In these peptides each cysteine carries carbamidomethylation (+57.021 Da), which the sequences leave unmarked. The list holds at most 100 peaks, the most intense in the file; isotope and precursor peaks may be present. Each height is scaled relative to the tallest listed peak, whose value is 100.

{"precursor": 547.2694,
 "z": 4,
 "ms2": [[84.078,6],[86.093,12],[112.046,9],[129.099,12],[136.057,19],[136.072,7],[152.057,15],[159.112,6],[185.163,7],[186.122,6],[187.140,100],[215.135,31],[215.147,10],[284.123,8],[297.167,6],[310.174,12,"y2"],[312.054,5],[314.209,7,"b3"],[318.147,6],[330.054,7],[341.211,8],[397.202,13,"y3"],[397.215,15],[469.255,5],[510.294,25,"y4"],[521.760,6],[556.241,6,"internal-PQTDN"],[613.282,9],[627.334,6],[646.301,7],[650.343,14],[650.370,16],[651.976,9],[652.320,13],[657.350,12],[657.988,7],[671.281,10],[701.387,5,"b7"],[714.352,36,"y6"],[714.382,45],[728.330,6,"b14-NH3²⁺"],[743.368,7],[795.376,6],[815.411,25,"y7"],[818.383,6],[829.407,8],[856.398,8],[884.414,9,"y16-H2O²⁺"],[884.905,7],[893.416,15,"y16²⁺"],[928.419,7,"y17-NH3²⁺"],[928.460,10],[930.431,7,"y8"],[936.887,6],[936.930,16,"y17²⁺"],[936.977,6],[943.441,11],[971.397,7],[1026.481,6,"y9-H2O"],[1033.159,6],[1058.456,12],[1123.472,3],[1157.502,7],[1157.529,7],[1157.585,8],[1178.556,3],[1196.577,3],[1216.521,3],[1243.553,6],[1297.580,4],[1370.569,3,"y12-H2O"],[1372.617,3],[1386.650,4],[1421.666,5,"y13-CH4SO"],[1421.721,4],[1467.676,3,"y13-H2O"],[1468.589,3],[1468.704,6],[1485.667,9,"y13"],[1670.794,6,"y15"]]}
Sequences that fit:
1) TIVSDGKPQTDNDTGM[Oxidation]ISYK - 99%
Elemental formula: C91H148N24O36S | Theoretical neutral mass: 2185.0209 Da | Error: +12.6 ppm | Bonds covered: 10 of 19 | Protein match: Uncharacterized lipoprotein YgdI (ygdI, P65292) | Position in protein: 34-53 | Protein's organism: Escherichia coli

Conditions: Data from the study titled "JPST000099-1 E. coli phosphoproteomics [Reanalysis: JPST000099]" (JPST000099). The sample was obtained from Escherichia coli. Sample details: extract: phosphopeptide enrichment. enzyme=trypsin. MS/MS acquired on TripleTOF 5600.